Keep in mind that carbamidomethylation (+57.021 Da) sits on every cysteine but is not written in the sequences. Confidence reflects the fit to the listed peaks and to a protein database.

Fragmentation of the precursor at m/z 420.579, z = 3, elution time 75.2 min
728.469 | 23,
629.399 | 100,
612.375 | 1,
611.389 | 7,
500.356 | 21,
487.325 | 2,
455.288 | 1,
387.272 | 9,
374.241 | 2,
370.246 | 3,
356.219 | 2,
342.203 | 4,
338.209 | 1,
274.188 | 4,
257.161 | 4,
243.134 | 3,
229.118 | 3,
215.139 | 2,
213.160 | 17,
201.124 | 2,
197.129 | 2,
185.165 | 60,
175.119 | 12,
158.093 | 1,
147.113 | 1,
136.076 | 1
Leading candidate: TKDIESVLGGLK 0.90
Elemental formula: C55H98N14O19
Calculated monoisotopic mass: 1258.7133 Da
Backbone bonds with an ion: 3 of 11
Order not shown by the fragments: T1-V7, G9-L11
Labelled peaks: 147.11 (y_1) | 374.24 (y_4) | 487.33 (y_5)

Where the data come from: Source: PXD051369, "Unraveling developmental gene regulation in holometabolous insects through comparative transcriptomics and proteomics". Origin (species): Bombyx mori. The sample: material: whole animal; time: pupa, day 3 post-pupation; stage: pupa. For digestion, trypsin was used. Fragmentation: HCD; instrument: Orbitrap Exploris 480.